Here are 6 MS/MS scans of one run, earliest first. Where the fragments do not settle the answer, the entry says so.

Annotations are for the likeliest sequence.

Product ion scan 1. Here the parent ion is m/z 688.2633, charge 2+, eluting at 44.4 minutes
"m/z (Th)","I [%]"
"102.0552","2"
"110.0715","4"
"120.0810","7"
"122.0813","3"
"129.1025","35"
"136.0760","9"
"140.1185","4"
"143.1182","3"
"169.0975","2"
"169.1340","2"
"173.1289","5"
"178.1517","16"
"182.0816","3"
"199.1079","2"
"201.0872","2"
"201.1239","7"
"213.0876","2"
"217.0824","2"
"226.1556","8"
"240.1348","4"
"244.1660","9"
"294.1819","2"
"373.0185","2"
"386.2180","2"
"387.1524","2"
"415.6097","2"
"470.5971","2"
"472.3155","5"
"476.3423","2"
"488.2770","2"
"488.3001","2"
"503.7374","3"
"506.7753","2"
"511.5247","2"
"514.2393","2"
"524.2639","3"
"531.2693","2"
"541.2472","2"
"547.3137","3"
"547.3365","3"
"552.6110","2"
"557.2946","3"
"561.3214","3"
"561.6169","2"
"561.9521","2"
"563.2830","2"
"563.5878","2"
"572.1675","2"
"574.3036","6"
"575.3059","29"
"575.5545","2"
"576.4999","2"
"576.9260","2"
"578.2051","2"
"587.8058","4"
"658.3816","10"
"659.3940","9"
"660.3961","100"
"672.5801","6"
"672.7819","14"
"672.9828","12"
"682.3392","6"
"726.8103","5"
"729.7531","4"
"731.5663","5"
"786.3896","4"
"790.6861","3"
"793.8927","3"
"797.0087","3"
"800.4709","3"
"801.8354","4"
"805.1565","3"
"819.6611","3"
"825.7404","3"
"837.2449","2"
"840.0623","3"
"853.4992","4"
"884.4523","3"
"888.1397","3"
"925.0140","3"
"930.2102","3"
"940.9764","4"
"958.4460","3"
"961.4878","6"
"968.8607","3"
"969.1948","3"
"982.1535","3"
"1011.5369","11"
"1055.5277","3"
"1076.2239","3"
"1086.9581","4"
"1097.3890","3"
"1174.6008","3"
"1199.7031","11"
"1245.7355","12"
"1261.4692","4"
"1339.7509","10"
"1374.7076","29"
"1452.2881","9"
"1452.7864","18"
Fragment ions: no assignments
Putative IDs: none found

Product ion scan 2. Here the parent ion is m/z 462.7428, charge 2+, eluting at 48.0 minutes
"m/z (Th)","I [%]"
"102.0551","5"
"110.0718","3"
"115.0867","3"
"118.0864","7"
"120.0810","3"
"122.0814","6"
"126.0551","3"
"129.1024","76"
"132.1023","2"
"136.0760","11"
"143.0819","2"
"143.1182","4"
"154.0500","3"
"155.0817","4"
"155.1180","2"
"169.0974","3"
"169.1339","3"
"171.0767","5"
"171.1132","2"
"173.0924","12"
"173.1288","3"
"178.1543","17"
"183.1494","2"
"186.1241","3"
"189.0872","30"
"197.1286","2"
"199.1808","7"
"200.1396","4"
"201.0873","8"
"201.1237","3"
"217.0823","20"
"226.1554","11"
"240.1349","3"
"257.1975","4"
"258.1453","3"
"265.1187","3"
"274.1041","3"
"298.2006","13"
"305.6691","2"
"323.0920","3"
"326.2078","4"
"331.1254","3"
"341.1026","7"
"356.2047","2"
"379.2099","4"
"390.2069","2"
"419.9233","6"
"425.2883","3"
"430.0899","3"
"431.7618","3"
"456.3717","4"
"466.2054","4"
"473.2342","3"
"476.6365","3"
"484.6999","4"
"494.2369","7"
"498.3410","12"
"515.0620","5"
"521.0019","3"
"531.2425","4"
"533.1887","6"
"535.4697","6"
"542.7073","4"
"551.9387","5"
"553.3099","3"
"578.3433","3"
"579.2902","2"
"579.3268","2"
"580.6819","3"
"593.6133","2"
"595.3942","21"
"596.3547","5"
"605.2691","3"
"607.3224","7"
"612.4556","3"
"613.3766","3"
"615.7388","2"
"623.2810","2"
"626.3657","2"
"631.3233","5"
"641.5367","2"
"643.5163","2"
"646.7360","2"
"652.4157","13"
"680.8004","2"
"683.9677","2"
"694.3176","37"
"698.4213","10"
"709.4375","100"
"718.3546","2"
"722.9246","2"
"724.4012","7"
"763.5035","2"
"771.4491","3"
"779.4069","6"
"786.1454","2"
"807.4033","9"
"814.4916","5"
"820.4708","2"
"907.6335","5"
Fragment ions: 118.0864 is y1; 724.4012 is y7; 201.0873 is b2; 466.2054 is b5; 579.2902 is b6; 694.3176 is b7; 807.4033 is b8; 173.0924 is a2; 779.4069 is a8; 102.0551 is imm(E); 110.0718 is imm(H)
Putative IDs:
- AEAGHIDIV (55%)
Likely co-fragmented peptide: SEGGPPLRI (2+), giving 132.1023 is y1; 217.0823 is b2; 274.1041 is b3; 331.1254 is b4; 498.3410 is y4; 595.3942 is y5; 652.4157 is y6; 709.4375 is y7

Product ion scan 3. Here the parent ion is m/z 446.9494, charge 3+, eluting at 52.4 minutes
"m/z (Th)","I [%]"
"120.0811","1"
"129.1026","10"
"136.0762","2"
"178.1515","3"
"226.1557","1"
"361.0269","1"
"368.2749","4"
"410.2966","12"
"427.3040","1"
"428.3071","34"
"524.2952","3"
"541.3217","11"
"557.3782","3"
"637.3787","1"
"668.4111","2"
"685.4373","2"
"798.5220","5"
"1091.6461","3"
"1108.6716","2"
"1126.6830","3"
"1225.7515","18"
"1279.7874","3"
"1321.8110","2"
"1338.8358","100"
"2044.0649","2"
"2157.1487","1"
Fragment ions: 557.3782 is y5; 685.4373 is y6; 798.5220 is y7; 541.3217 is b4; 1108.6716 is b9; 668.4111 is y6-17; 524.2952 is b4-17; 637.3787 is b5-17; 1091.6461 is b9-17; 1338.8358 is precursor
Putative IDs:
- RRLDLQGIRVL (90%)

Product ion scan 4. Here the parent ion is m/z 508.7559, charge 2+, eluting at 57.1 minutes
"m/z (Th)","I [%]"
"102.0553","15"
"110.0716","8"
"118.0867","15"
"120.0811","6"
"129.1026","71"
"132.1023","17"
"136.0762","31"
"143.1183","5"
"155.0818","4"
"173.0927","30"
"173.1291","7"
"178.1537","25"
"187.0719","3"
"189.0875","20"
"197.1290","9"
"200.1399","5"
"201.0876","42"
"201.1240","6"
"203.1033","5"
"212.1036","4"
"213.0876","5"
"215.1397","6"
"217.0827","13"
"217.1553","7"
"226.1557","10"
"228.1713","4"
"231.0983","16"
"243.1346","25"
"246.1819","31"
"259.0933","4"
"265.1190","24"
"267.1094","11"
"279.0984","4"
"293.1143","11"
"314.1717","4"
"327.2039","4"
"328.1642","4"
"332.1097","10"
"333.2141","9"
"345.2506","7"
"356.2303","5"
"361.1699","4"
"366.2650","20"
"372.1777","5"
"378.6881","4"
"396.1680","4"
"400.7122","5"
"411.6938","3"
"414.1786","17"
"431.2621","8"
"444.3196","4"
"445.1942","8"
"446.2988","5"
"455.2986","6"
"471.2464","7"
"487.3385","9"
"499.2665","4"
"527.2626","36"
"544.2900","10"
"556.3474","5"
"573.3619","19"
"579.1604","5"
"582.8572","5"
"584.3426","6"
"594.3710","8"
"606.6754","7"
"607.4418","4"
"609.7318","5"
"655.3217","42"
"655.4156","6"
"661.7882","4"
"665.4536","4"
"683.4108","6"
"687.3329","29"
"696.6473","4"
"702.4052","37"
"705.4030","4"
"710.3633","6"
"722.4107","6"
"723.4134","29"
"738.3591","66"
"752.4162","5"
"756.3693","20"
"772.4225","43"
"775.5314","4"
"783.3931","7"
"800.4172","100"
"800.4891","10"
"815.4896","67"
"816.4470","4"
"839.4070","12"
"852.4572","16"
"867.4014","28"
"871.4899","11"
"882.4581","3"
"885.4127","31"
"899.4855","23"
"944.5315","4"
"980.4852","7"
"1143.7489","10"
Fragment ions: 132.1023 is y1; 267.1094 is b2; 414.1786 is b3; 527.2626 is b4; 655.3217 is b5; 328.1642 is b5^2; 756.3693 is b6; 378.6881 is b6^2; 885.4127 is b7; 243.1346 is y2-18; 396.1680 is b3-18; 738.3591 is b6-18; 867.4014 is b7-18; 499.2665 is a4; 102.0553 is imm(E); 110.0716 is imm(H); 120.0811 is imm(F)
Putative IDs:
- HEFLQTEI (90%)

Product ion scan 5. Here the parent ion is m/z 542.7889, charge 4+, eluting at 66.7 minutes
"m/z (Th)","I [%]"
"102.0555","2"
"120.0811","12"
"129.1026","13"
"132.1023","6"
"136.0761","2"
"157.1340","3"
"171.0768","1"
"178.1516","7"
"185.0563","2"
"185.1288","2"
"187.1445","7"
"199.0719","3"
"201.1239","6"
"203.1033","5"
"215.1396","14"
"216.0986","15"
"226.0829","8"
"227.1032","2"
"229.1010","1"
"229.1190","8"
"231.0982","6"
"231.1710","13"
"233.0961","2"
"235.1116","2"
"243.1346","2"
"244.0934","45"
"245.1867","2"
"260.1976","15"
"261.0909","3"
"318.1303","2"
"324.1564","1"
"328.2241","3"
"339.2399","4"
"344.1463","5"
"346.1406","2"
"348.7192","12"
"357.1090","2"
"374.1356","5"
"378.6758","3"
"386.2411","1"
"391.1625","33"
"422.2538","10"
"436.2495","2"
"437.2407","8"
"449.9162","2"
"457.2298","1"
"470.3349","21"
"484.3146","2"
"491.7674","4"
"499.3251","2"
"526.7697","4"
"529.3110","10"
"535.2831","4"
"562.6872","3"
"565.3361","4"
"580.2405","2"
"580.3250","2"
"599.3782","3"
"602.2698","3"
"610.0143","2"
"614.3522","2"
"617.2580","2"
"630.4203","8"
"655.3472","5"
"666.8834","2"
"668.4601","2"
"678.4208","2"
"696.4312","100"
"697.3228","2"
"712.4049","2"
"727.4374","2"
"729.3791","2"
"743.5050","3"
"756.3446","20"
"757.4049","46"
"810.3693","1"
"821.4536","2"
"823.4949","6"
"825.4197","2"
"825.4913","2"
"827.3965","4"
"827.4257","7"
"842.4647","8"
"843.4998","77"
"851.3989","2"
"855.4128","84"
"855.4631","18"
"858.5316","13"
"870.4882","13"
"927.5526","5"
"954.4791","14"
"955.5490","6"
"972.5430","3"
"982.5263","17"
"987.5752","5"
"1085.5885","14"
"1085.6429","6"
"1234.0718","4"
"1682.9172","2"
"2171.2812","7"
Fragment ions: no assignments
Putative IDs: unassigned

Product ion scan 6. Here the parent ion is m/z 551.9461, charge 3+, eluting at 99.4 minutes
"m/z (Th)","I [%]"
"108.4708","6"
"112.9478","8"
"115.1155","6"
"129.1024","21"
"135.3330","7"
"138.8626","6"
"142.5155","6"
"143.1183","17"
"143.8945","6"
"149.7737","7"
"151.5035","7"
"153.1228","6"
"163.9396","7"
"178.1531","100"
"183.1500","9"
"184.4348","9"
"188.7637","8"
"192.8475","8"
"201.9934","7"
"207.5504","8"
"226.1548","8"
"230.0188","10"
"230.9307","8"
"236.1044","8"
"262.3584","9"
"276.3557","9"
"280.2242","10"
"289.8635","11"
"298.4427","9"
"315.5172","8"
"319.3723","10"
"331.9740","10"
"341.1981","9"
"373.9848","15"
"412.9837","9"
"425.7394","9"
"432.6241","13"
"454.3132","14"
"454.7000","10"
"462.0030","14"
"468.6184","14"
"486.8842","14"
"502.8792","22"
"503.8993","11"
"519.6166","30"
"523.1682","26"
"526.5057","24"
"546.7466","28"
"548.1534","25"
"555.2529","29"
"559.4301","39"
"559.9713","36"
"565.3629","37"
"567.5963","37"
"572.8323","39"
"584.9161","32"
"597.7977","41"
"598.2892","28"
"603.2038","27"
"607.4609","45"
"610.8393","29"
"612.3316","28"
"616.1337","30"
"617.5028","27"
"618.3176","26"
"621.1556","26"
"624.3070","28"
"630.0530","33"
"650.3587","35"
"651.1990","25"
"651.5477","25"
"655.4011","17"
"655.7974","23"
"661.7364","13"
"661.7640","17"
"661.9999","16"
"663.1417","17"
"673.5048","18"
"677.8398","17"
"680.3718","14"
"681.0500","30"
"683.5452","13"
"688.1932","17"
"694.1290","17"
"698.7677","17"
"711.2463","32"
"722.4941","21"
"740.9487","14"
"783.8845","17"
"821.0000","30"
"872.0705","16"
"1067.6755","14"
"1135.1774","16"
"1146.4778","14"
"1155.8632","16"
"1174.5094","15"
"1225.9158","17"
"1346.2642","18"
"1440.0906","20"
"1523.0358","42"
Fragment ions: no assignments
Putative IDs: unknown

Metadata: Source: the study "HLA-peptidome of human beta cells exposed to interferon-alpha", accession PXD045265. Origin (species): Homo sapiens. Sample conditions: strain: ECN90 beta-cell line; material: pancreatic beta cells; treatment: interferon-alpha; fraction: odd HPLC fractions pool. Protease digestion: not performed. The spectra were recorded on Q Exactive HF.